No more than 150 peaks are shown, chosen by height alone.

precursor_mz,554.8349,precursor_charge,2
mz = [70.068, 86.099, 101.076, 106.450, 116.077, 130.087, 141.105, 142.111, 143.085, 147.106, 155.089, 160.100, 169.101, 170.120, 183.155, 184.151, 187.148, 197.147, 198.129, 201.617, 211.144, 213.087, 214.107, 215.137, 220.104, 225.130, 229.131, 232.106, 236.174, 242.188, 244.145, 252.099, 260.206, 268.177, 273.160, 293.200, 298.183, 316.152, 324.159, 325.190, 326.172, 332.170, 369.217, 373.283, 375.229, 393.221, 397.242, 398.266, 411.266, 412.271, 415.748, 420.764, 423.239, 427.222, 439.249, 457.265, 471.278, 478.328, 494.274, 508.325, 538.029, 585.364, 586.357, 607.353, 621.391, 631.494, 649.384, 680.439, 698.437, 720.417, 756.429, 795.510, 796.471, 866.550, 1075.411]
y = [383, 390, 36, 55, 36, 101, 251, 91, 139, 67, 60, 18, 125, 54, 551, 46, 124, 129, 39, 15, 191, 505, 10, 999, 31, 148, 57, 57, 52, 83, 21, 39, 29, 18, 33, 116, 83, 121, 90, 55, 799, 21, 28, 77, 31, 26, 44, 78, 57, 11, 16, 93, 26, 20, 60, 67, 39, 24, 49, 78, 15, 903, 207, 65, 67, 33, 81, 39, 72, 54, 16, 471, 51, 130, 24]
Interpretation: ELAPLPDILK (0.99)
PTMs: none
Error: +1.2 ppm
Intensity explained: 73%
Cleavages seen: 7 of 9
Protein: Uncharacterized protein LOC726347 (LOC726347, A0A7M7MY95)
Residues: 930-939
Species: Apis mellifera
Cleavage: one end was not made by the enzyme
Order not fixed by the main ion series: E1-L2, L9-K10
Fragment assignments: y2 at 260.206, y3 at 373.283, y5 at 585.364, y5^2+ at 293.200, y6 at 698.437, y7 at 795.510, y7^2+ at 398.266, y8 at 866.550, b6 at 621.391, y1-17 at 130.087, y2-18 at 242.188, y4-17 at 471.278, y6-18 at 680.439, b2-18 at 225.130, b4-18 at 393.221, a2 at 215.137, internal AP-28 at 141.105, internal AP at 169.101, internal PL-28 at 183.155, internal PL at 211.144, internal PD at 213.087, internal LPD at 326.172, Imm-P at 70.068, Imm-L/I at 86.099, y5 isotope at 586.357

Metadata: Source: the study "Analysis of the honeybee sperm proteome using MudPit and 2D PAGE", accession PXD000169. Sampled organism(s): Apis mellifera. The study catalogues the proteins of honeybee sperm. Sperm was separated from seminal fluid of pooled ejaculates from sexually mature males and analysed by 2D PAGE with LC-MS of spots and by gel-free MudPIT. The proteins were cleaved with trypsin.